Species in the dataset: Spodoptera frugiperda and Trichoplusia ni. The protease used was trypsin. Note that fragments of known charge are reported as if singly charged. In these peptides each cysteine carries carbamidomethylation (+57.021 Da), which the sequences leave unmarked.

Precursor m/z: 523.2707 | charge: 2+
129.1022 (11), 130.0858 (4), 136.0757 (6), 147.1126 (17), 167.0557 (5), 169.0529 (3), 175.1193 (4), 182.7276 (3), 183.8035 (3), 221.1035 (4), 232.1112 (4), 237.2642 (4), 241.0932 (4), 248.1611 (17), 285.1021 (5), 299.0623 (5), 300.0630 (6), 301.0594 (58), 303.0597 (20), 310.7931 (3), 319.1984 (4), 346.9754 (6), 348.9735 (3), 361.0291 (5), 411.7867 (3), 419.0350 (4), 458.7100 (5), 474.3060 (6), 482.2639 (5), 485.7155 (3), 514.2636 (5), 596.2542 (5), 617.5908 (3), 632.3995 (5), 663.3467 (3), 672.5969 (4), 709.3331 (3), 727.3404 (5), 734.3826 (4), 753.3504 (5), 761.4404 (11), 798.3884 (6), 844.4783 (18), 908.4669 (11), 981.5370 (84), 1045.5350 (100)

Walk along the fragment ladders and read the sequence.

In neutral form, the 2+ precursor at m/z 523.2707 has a mass of 1044.527 Da.

y ions: C-terminus first, starting mass water plus a proton (19.018):
y1 147.1126: +128.0948 = K
y2 248.1611: +101.0485 = T
y3 319.1984: +71.0373 = A
y? 632.3995: +313.2011 = a gap, left open
y? 761.4404: +129.0409 = E
y? 908.4669: +147.0265 = M(+15.99)
Beyond the last y ion, up to the whole peptide (MH+): 137.07 = H

The b ladder begins at 1.007 (a proton) and is read from the N-terminus:
b2 285.1021: +284.0948 = a gap that may be H + M(+15.99) (this step gives no order)
b? 727.3404: +442.2383 = a gap, left open
b? 798.3884: +71.0480 = A
How far from the last b ion to MH+ minus water? 229.14 = a gap that may be K + T (this step gives no order)

Result: HM(ox)E[313.2011 Da]ATK, incomplete where a mass is shown.

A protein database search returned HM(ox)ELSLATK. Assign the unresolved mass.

LSL accounts for the 313.2011 gap (calc. 313.200).
Total: 1044.527 Da calculated, 1044.527 Da from the precursor.

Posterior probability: 99%
Peak assignments: y1-H2O = 129.1022, y1-NH3 = 130.0858, y1 = 147.1126, b2-CH4SO = 221.1035, y2 = 248.1611, b2 = 285.1021, y3 = 319.1984, prec-H2O^2+ = 514.2636, b5-H2O = 596.2542, y6 = 632.3995, b6-CH4SO = 663.3467, b6-H2O = 709.3331, b6 = 727.3404, b7-CH4SO = 734.3826, y7 = 761.4404, b7 = 798.3884, y8-CH4SO = 844.4783, y8 = 908.4669, prec = 1045.5350